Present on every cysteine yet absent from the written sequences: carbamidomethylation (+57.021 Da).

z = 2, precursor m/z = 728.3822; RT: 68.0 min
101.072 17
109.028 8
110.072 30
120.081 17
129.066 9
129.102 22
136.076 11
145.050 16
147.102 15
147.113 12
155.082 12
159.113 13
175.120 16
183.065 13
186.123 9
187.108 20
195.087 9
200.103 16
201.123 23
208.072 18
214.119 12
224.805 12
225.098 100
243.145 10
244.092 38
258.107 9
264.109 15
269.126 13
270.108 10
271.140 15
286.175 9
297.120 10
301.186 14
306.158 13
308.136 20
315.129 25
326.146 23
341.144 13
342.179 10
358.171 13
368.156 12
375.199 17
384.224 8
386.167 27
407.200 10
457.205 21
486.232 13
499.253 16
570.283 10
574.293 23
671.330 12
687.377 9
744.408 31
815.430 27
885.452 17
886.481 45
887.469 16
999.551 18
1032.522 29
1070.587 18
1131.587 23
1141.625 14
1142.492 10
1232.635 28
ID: ADGAAALAAGLAQNNK
Probability correct: 99%
Modified residues: none
Elemental formula: C60H102N20O22
Precursor mass error: +1.4 ppm
Intensity explained: 42%
Bonds covered: 11 of 15
Protein: DUF4476 domain-containing protein (CHLRE_10g424600v5, A0A2K3D9F4)
Position in protein: 1046-1061
Neutral mass: 1454.750 Da
Peak identities: 101.07 (imm(Q)), 129.10 (y1-H2O), 147.11 (y1), 200.10 (internal-GAA), 214.12 (internal-AAA), 243.15 (y2-H2O), 244.09 (b3), 271.14 (internal-GAAA), 297.12 (b4-H2O), 315.13 (b4), 358.17 (y3-NH3), 368.16 (b5-H2O), 375.20 (y3), 386.17 (b5), 457.21 (b6), 486.23 (y4-NH3), 570.28 (b7), 574.29 (y5), 687.38 (y6), 744.41 (y7), 815.43 (y8), 886.48 (y9), 999.55 (y10), 1070.59 (y11), 1141.63 (y12)

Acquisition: Taxonomy: Chlamydomonas reinhardtii. Sample conditions: strain: 21gr (CC-1690, mt+); genotype: wild type; material: cilia. Digestion protease: trypsin. For these measurements the instrument was Q Exactive HF and fragmentation was done by HCD.